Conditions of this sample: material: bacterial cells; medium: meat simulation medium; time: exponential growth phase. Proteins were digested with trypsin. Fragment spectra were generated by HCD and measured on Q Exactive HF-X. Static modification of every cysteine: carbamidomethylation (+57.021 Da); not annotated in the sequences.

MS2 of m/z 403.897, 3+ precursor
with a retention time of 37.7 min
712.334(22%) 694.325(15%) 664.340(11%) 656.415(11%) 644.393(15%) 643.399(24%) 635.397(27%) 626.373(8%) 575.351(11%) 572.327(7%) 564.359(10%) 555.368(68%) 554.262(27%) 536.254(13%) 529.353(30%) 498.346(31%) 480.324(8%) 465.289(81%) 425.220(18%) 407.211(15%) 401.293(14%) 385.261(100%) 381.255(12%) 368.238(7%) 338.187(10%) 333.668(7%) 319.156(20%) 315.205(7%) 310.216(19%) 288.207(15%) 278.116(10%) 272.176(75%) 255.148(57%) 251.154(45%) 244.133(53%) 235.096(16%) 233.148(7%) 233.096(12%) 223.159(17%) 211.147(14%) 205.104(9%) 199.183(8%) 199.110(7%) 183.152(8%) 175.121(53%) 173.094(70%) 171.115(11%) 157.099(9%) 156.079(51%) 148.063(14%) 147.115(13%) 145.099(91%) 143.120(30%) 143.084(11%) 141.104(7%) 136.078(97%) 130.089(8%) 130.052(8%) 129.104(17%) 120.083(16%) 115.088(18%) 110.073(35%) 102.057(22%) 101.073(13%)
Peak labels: 175.121 [y1 +R] | 272.176 [y2 +P] | 385.261 [y3 +L] | 498.346 [y4 +I] | 555.368 [y5 +G] | 656.415 [y6 +T] | 251.154 [b2 +HL] | 338.187 [b3 +S] | 425.220 [b4 +S] | 554.262 [b5 +E] | 712.334 [b7 +TG] | 255.148 [y2-NH3] | 368.238 [y3-NH3] | 407.211 [b4-H2O] | 536.254 [b5-H2O] | 319.156 [b6-H2O(2+)] | 694.325 [b7-H2O] | 223.159 [a2] | 381.255 [internal GILP] | 102.057 [imm E] | 110.073 [imm H]
Match: HLSSETGILPR
How sure: confident, 99%
Mods: none
Formula: C52H88N16O17
Calculated mass: 1208.6513 Da
Share of listed intensity explained: 42%
Cleavages seen: 9 of 10
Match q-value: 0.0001
Protein match: Polyribonucleotide nucleotidyltransferase (pnp, A0AAW9JXG9)
Location: 330-340
Species: Carnobacterium maltaromaticum
Order not fixed by the main ion series: H1-L2